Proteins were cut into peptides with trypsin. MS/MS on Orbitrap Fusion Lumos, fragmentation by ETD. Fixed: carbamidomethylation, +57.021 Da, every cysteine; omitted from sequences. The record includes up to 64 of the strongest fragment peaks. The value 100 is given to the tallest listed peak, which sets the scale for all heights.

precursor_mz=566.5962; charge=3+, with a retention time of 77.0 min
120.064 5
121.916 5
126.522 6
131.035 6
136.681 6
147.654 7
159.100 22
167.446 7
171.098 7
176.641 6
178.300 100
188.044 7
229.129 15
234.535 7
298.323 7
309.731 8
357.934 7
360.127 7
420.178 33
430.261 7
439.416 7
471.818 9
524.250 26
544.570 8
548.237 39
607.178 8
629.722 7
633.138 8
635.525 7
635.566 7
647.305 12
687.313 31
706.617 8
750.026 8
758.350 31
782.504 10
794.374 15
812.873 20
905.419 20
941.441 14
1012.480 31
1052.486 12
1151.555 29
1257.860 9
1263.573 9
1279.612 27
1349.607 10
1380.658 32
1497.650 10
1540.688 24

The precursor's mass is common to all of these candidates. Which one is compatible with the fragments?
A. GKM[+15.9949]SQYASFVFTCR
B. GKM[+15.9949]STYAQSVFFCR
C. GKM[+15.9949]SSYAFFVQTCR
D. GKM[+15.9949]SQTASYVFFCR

Chosen: C (GKM[+15.9949]SSYAFFVQTCR). The c and z ion matches total 7 for A, 5 for B, 18 for C and 5 for D.

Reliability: high
Fragment matches: 159.100 (z(1)); 420.178 (z(3)); 524.250 (c(5)); 548.237 (z(4)); 647.305 (z(5)); 687.313 (c(6)); 758.350 (c(7)); 794.374 (z(6)); 812.873 (z(13)++); 905.419 (c(8)); 941.441 (z(7)); 1012.480 (z(8)); 1052.486 (c(9)); 1151.555 (c(10)); 1279.612 (c(11)); 1349.607 (z(11)); 1380.658 (c(12)); 1497.650 (z(12)+H); 1540.688 (c(13))